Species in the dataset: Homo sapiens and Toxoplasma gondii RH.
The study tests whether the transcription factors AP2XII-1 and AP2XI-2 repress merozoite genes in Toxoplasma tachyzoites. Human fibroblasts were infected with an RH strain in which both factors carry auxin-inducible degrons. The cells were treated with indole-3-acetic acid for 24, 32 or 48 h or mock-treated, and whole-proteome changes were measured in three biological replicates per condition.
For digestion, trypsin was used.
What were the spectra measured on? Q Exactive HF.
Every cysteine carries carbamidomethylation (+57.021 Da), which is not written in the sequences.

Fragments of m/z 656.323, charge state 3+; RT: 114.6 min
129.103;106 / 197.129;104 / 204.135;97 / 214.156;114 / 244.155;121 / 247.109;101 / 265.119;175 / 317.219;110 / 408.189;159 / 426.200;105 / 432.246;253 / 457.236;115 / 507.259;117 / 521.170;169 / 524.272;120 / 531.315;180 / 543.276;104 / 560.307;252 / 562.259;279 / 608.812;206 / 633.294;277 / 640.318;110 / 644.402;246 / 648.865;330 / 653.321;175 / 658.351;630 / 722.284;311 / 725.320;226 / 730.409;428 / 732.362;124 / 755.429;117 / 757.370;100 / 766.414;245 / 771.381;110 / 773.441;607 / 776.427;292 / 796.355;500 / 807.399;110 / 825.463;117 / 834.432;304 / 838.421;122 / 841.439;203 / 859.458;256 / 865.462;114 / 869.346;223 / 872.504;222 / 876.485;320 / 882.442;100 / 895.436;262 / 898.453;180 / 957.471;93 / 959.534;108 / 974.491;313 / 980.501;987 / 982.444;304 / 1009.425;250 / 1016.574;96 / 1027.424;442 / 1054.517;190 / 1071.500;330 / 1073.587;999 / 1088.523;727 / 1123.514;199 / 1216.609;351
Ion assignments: 1088.523 y10 | 658.351 y12 2+ | 730.409 y7 | 1216.609 y11 | 1071.500 y10-NH3 | 974.491 y9 | 859.458 y8 | 560.307 y5 | 608.812 y11 2+ | 841.439 y8-H2O | 265.119 a2 | 521.170 b4-H2O | 129.103 y1-H2O | 543.276 y5-NH3 | 957.471 y9-NH3
Candidates, best first:
1) EYMDIVKNDEGINALDK	90%
Chemical formula: C84H135N21O31S | Calculated mass: 1965.9354 Da | Cleavages seen: 7 of 16 | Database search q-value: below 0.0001 | Observed mass: 1965.947 Da | Stretches of unproven order: E1-I5, G11-I12, N13-K17